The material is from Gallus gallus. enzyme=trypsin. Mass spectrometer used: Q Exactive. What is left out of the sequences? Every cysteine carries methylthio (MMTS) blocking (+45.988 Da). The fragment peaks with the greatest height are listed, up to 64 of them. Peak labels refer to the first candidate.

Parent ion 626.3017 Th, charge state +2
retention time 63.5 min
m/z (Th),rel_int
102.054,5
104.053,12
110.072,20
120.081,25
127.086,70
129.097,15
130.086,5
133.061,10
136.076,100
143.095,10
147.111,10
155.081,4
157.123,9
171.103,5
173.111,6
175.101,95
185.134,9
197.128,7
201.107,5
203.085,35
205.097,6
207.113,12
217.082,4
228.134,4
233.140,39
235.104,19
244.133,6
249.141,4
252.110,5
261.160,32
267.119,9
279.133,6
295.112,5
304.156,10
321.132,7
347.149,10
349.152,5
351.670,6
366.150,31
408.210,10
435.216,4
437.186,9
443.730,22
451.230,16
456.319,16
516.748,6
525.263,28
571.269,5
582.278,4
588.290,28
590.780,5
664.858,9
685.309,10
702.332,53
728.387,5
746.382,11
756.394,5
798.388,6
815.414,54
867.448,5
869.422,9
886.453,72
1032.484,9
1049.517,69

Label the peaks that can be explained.
451.230  y(3) +FER
588.290  y(4) +H
702.332  y(5) +N
351.670  y(5)^2
815.414  y(6) +L
408.210  y(6)^2
886.453  y(7) +A
443.730  y(7)^2
1049.517  y(8) +Y
525.263  y(8)^2
590.780  y(9)^2 +M
203.085  b(2) +AM
366.150  b(3) +Y
437.186  b(4) +A
685.309  y(5)-17
798.388  y(6)-17
869.422  y(7)-17
435.216  y(7)-17^2
1032.484  y(8)-17
516.748  y(8)-17^2
228.134  internal LN
252.110  internal NH
267.119  internal MY-28
295.112  internal MY
102.054  immonium E
104.053  immonium M
110.072  immonium H
120.081  immonium F
136.076  immonium Y

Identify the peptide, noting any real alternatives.
AMYALNHFER - firm